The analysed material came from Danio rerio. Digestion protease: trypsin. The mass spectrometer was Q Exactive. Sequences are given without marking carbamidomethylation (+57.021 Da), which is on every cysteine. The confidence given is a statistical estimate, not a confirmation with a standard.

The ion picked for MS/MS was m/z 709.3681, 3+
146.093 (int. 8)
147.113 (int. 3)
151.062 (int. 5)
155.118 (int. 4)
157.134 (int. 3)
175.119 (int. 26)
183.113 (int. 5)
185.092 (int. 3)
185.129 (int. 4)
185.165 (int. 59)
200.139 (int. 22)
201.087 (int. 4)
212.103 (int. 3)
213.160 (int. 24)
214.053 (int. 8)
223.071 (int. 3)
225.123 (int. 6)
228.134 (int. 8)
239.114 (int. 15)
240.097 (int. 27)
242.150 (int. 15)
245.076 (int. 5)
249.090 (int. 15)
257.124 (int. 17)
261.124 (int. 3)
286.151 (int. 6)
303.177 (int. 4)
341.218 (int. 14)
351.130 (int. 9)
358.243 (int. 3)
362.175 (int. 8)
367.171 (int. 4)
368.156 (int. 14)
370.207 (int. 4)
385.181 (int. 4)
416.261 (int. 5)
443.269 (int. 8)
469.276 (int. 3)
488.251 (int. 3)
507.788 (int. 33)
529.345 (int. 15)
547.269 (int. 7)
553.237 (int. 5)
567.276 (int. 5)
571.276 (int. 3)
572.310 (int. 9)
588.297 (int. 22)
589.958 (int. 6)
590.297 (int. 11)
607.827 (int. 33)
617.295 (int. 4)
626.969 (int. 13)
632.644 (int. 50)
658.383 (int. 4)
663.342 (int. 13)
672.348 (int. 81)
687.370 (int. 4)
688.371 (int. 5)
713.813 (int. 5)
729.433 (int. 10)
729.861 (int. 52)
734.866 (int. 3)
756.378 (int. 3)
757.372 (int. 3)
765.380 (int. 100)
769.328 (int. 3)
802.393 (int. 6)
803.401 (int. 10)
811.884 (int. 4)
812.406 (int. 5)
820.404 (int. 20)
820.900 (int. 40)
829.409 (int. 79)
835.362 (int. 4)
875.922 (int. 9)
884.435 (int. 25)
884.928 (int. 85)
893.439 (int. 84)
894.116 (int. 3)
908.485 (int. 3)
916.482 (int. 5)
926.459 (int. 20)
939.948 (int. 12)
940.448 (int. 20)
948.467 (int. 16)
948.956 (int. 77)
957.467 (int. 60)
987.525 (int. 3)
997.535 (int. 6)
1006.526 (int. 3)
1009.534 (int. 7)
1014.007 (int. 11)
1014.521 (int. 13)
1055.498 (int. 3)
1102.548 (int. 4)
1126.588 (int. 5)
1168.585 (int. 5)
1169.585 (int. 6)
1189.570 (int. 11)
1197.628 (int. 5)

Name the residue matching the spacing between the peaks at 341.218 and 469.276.
Delta = 128.058; match: glutamine (Q) (residue mass 128.059).

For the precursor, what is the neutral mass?
Take the m/z, subtract 1.00728, multiply what remains by 3, and you get 2125.082 Da.

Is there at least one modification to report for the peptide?
No, none.

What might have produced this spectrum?
VLQQQADEAEERAEILQR
Chance of being right: 0.99

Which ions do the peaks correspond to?
- y1, 175.119
- y2, 303.177
- y3, 416.261
- y4, 529.345
- y5, 658.383
- y7^2, 443.269
- y8^2, 507.788
- y9^2, 572.310
- y10^2, 607.827
- y11^2, 672.348
- y12^2, 729.861
- y13^2, 765.380
- y14^2, 829.409
- y15^2, 893.439
- y16^2, 957.467
- y17^2, 1014.007
- b2, 213.160
- b3, 341.218
- b4, 469.276
- y2-NH3, 286.151
- y8-NH3, 997.535
- y9-NH3, 1126.588
- y10-NH3, 1197.628
- y11-H2O^2, 663.342
- y13-H2O^2, 756.378
- y14-H2O^2, 820.404
- y14-NH3^2, 820.900
- y15-H2O^2, 884.435
- y15-NH3^2, 884.928
- y16-H2O^2, 948.467
- y16-NH3^2, 948.956
- a2, 185.165
- int(EA), 201.087
- int(LQ), 242.150
- int(DE), 245.076
- int(QQ), 257.124
- int(LQQ), 370.207
- int(QQQ), 385.181

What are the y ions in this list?
y1, y2, y3, y4, y5, y7, y8, y9, y10, y11, y12, y13, y14, y15, y16 and y17.

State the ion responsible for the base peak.
Peak at m/z 765.380, assigned y13^2: the last 13 residues (ADEAEERAEILQR), charge 2+.

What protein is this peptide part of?
Tropomyosin alpha-3 chain isoform X5 (tpm3, A0AC58HXM2), residues 16 to 33.

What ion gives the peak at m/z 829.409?
It is y14^2 at m/z 829.409: the last 14 residues (QADEAEERAEILQR), charge 2+.